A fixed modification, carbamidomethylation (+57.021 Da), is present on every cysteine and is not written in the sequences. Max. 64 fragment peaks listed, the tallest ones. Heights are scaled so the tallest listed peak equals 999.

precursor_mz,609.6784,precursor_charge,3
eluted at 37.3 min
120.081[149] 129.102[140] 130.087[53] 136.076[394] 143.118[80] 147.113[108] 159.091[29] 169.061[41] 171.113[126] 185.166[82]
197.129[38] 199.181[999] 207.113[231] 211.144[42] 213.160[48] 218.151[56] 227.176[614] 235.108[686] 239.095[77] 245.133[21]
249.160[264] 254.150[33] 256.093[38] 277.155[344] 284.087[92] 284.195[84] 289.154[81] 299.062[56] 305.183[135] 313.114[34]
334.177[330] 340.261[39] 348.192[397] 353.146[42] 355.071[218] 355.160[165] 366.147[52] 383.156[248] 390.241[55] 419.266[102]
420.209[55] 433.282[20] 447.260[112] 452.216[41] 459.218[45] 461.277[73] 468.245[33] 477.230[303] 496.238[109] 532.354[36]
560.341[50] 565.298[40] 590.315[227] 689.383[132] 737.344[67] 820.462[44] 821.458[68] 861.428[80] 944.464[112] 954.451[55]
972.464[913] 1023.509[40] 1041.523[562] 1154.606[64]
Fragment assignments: y1 +K at 147.113; y2 +A at 218.151; y3 +S at 305.183; y4 +D at 420.209; y5 +G at 477.230; y6 +I at 590.315; y7 +V at 689.383; y9 +GD at 861.428; y10 +T(-h2o) at 944.464; y11 +P at 1041.523; y12 +L at 1154.606; b2 +LL at 227.176; b3 +I at 340.261; y1-18 at 129.102; y1-17 at 130.087; y5-18 at 459.218; y11-18 at 1023.509; a2 at 199.181; internal-T(-h2o)GD at 256.093; internal-AVL at 284.195; internal-YAV at 334.177; internal-IYA at 348.192; internal-PT(-h2o)GD at 353.146; internal-T(-h2o)GDV at 355.160; internal-LIY at 390.241; internal-IYAV at 447.260; internal-PT(-h2o)GDV at 452.216; internal-LIYA at 461.277; internal-PT(-h2o)GDVI at 565.298; imm Y at 136.076
Shortlist:
1) LLIYAVLPT(-h2o)GDVIGDSAK	medium
2) LLIYAVLPTGD(-h2o)VIGDSAK	very low
From protein: Alpha-2-macroglobulin (A2M, P01023); Residues: 540-557; Organism: Homo sapiens; Precursor neutral mass: 1826.013 Da

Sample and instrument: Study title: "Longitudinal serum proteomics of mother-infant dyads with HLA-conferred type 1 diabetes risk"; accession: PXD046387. Organism of origin: Homo sapiens. Serum proteomes were profiled longitudinally in mother-infant dyads with HLA-conferred type 1 diabetes susceptibility, where infants were weaned to extensively hydrolyzed or regular infant formula. Maternal samples were taken in pregnancy, at delivery and postpartum, and infant samples from cord blood onward, to study feeding effects, dyad correlations and perinatal and age-related changes. Recorded for this sample: material: serum; clinical group: HLA-conferred type 1 diabetes risk. Enzyme used for proteolysis: trypsin. MS2 spectra: HCD, acquired on Q Exactive HF.